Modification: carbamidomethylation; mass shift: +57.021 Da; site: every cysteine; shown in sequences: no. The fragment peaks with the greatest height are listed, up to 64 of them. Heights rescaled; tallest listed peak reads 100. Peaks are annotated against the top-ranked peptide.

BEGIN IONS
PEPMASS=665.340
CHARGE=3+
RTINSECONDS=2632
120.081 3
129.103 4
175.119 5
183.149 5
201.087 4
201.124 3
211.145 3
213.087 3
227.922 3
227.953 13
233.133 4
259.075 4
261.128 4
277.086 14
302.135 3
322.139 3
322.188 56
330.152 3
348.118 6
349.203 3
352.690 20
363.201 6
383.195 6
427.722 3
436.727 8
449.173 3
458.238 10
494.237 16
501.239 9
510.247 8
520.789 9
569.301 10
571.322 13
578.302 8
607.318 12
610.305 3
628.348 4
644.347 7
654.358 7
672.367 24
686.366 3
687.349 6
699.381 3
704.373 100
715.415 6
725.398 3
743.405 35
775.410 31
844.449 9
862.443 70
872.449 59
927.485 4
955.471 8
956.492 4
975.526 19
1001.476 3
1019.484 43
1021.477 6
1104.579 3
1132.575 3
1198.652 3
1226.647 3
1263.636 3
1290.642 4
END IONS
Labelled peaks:
- y1 +R, 175.119
- y2 +F, 322.188
- y4 +GD, 494.237
- y5 +L, 607.318
- y6 +P, 704.373
- y6++, 352.690
- y7 +A, 775.410
- y8 +S, 862.443
- y9 +I, 975.526
- b4, 458.238
- b5 +L, 571.322
- b6 +T, 672.367
- b7 +A, 743.405
- b8 +E, 872.449
- b8++, 436.727
- b9 +M[Oxidation], 1019.484
- b9++, 510.247
- b10 +I, 1132.575
- b11++ +S, 610.305
- b12 +A, 1290.642
- y6-H2O, 686.366
- y6-NH3, 687.349
- b6-H2O, 654.358
- b7-H2O, 725.398
- b7-H2O++, 363.201
- b8-H2O++, 427.722
- b9-H2O, 1001.476
- b9-H2O++, 501.239
- b12-CH4SO, 1226.647
- a7, 715.415
- a8, 844.449
- a10, 1104.579
- internal PL-CO, 183.149
- internal AE, 201.087
- internal IS, 201.124
- internal PL, 211.145
- internal M[Oxidation]I-CO, 233.133
- internal EM[Oxidation]-H2O, 259.075
- internal M[Oxidation]I, 261.128
- internal EM[Oxidation], 277.086
- internal TAE, 302.135
- internal PLGD, 383.195
- internal TAEM[Oxidation], 449.173
- F immonium, 120.081
Leading candidate: SRVDLTAEM[Oxidation]ISAPLGDFR [confident, 99%]
Molecular formula: C85H140N24O29S | Calculated monoisotopic mass: 1992.9939 Da | Neutral mass: 1992.998 Da

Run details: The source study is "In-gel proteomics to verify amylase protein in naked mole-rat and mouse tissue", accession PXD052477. Species listed for the study: Mus musculus and Heterocephalus glaber. Recorded for this sample: extract: in-gel tryptic digest. Digest: trypsin. Spectra were acquired by HCD fragmentation; the instrument was Orbitrap Exploris 480.